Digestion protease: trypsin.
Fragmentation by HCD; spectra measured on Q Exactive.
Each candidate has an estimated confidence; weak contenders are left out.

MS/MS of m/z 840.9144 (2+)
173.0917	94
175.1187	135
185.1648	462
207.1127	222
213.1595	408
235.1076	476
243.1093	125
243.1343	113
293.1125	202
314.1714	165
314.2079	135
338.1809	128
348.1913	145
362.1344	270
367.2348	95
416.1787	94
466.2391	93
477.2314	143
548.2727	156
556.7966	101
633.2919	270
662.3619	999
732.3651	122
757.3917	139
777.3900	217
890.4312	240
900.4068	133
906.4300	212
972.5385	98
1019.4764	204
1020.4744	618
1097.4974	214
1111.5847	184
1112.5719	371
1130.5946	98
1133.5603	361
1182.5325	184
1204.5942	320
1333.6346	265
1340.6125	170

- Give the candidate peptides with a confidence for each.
  AYIEALNEDPVQYR
Match confidence: 0.99

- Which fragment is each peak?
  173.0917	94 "n/a"
175.1187	135 "y1+"
185.1648	462 "n/a"
207.1127	222 "a2+"
213.1595	408 "n/a"
235.1076	476 "b2+"
243.1093	125 "n/a"
243.1343	113 "internal IE"
293.1125	202 "n/a"
314.1714	165 "internal IEA"
314.2079	135 "n/a"
338.1809	128 "y2+"
348.1913	145 "b3+"
362.1344	270 "n/a"
367.2348	95 "n/a"
416.1787	94 "n/a"
466.2391	93 "y3+"
477.2314	143 "b4+"
548.2727	156 "b5+"
556.7966	101 "n/a"
633.2919	270 "n/a"
662.3619	999 "y5+"
732.3651	122 "n/a"
757.3917	139 "b7-H2O+"
777.3900	217 "y6+"
890.4312	240 "n/a"
900.4068	133 "n/a"
906.4300	212 "y7+"
972.5385	98 "n/a"
1019.4764	204 "b9+"
1020.4744	618 "y8+"
1097.4974	214 "n/a"
1111.5847	184 "n/a"
1112.5719	371 "n/a"
1130.5946	98 "n/a"
1133.5603	361 "y9+"
1182.5325	184 "n/a"
1204.5942	320 "y10+"
1333.6346	265 "y11+"
1340.6125	170 "n/a"